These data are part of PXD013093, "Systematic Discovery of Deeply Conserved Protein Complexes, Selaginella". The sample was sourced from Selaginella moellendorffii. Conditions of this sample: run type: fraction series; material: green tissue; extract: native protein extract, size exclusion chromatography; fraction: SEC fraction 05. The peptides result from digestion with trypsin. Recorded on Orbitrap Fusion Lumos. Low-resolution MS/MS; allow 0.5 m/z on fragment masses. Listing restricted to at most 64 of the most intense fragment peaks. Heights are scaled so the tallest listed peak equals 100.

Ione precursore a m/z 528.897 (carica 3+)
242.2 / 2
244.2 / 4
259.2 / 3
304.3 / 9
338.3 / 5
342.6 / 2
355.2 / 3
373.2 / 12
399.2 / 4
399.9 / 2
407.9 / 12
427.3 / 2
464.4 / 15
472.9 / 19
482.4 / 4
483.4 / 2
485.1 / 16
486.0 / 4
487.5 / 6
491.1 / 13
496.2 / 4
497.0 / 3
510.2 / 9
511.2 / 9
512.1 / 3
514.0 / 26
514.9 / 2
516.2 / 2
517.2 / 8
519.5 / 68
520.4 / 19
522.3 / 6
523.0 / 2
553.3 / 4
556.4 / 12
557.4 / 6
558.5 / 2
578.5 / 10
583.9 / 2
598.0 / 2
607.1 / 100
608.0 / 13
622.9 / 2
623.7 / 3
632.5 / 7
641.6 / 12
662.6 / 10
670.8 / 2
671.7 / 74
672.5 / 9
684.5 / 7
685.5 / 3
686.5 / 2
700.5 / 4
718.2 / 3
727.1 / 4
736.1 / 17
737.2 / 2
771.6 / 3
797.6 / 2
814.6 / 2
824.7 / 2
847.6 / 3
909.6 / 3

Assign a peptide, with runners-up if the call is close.
GGEEGEVLHEEDER
Match probability: 0.99

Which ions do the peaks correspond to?
b(3)	244.2
y(2)	304.3
b(4)	373.2
y(6)^2	407.9
y(7)^2	464.4
y(12)^3	491.1
y(13)^3 or b(10)-H2O^2	510.2
y(8)^2	514.0
b(10)^2	519.5
y(9)^2	578.5
b(11)^2	583.9
y(10)^2	607.1
b(12)^2	641.6
y(11)^2	671.7
y(12)^2	736.1